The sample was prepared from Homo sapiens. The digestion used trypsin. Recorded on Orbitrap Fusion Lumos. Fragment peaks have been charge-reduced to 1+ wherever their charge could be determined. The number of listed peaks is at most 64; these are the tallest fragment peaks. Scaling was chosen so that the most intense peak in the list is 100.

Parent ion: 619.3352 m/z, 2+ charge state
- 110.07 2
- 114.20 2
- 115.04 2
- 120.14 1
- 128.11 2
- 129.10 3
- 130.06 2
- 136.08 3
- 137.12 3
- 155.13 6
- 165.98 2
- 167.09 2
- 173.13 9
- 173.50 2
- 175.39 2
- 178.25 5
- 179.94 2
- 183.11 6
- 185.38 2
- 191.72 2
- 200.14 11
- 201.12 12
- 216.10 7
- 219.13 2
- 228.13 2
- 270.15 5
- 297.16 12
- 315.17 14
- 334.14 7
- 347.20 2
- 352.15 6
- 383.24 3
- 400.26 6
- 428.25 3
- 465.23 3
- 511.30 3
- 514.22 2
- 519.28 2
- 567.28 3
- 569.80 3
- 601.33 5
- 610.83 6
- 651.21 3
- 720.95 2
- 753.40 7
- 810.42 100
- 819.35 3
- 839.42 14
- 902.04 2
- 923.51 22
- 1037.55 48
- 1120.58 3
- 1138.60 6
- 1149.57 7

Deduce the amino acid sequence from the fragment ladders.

Charge 2+ and m/z 619.3352 put the neutral mass of the precursor at 1236.656 Da.

The y ladder begins at 19.018 (water plus a proton) and is read from the C-terminus:
y1 155.13: +136.11 = K(+8.01)
y2 270.15: +115.02 = D
y3 383.24: +113.09 = L/I
y4 511.30: +128.06 = Q
y6 753.40: +242.10 = a gap that may be N + Q (this step gives no order)
y7 810.42: +57.02 = G
y8 923.51: +113.09 = L/I
y9 1037.55: +114.04 = N
y10 1138.60: +101.05 = T
Last y -> MH+ (whole peptide): 99.06 = V

b series, N-terminal end first, starting from the mass of a proton (1.007):
b2 201.12: +200.11 = a gap that may be L/I + S, or T + V (this step gives no order)
b3 315.17: +114.05 = N
b4 428.25: +113.08 = L/I

Putting the steps together: VTNLG(242.10 Da)QLDK[Label:13C(6)15N(2)]. This is not a full sequence. Mass does not tell L from I, so L stands for either.

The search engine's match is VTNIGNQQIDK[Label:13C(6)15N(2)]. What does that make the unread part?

242.10 = NQ (calculated 242.102)
Total: 1236.655 Da calculated, 1236.656 Da from the precursor.

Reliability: 0.99
What each peak is: 155.13 [y1] | 270.15 [y2] | 383.24 [y3] | 511.30 [y4] | 753.40 [y6] | 810.42 [y7] | 923.51 [y8] | 1037.55 [y9] | 519.28 [y9++] | 1138.60 [y10] | 569.80 [y10++] | 201.12 [b2] | 315.17 [b3] | 428.25 [b4] | 137.12 [y1-H2O] | 1120.58 [y10-H2O] | 183.11 [b2-H2O] | 297.16 [b3-H2O] | 173.13 [a2] | 400.26 [a4] | 200.14 [internal-NI-CO] | 216.10 [internal-TN] | 228.13 [internal-NI]